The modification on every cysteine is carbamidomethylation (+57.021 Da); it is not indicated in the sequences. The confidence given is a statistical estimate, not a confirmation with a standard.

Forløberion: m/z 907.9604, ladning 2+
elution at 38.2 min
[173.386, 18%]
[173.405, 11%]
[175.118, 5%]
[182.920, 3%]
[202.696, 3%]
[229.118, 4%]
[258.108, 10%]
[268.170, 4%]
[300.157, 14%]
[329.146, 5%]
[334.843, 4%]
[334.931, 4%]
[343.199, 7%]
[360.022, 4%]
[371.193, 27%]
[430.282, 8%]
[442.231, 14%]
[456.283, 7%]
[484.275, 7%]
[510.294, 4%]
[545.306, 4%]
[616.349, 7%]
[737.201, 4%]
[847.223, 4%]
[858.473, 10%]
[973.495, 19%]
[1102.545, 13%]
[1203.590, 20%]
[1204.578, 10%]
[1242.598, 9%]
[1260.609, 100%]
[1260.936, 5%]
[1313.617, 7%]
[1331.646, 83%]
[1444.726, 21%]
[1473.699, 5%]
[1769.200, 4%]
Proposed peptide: LDAALAGTEDELADAALR (99%)
Modified residues: none | Monoisotopic mass: 1813.9058 Da | Error: +0.3 ppm | Explained intensity: 79% | Protein match: Histidine--tRNA ligase (hisS, A0A0D8FTV4) | Position in protein: 73-90 | Organism: Ferrimicrobium acidiphilum | Measured neutral mass: 1813.906 Da | Stretches of unproven order: L1-D2, E11-L12, A15-L17
Ions assigned: 175.118 y1 +R, 430.282 y4 +AAL, 545.306 y5 +D, 616.349 y6 +A, 858.473 y8 +EL, 973.495 y9 +D, 1102.545 y10 +E, 1203.590 y11 +T, 1260.609 y12 +G, 1331.646 y13 +A, 1444.726 y14 +L, 229.118 b2 +LD, 300.157 b3 +A, 371.193 b4 +A, 484.275 b5 +L, 1242.598 y12-H2O, 1313.617 y13-H2O, 343.199 a4, 456.283 a5, 258.108 internal-DAA, 329.146 internal-ADAA

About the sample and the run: Sampled organism(s): Ferrimicrobium acidiphilum DSM 19497. Recorded for this sample: run type: fraction series; strain: DSM 19497; material: cells; fraction: basic reverse phase fraction 05. The protease used was trypsin. Tandem mass spectra were obtained on Orbitrap Fusion by means of HCD fragmentation.